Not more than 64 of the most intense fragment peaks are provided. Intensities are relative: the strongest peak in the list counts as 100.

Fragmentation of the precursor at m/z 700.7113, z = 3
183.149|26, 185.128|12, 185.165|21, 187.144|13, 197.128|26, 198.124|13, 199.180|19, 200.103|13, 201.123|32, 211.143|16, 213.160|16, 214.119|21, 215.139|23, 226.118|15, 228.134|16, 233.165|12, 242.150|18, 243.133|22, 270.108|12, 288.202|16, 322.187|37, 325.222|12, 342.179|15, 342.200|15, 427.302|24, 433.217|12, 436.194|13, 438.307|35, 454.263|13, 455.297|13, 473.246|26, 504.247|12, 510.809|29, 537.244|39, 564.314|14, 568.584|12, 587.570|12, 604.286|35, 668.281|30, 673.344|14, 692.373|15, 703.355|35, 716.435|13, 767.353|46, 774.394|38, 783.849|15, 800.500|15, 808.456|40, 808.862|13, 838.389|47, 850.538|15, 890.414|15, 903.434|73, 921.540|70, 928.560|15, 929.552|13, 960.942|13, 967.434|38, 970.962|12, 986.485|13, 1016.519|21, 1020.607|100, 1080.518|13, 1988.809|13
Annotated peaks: 436.194 y3; 537.244 y4; 668.281 y5; 767.353 y6; 838.389 y7; 967.434 y8; 1080.518 y9; 325.222 b3; 438.307 b4; 808.456 b8; 921.540 b9; 1020.607 b10; 510.809 b10^2; 473.246 y4-CH4SO; 604.286 y5-CH4SO; 703.355 y6-CH4SO; 774.394 y7-CH4SO; 903.434 y8-CH4SO; 1016.519 y9-CH4SO; 211.143 b4-NH3^2; 270.108 int. PGD; 342.200 int. VIE
Peptide call: KPVLPGDTLVIEAVMTNM(+15.99)R, near certain, 99%
PTMs: oxidation on M18
Formula: C91H158N24O28S2
Theoretical neutral mass: 2099.1119 Da
Error: +0.1 ppm
Cleavages seen: 11 of 18
Protein match: Bifunctional enzyme LpxC/FabZ (lpxC/fabZ, Q8KBX0)
Residues: 418-436
Measured neutral mass: 2099.112 Da
Order not fixed by the main ion series: K1-V3, P5-T8, N17-R19

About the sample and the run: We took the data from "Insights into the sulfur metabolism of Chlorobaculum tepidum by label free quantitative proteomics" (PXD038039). The material is from Chlorobaculum tepidum TLS. Conditions of this sample: material: whole cell lysate; time: 20 hours post incubation. The proteins underwent trypsin digestion. Fragmented using HCD.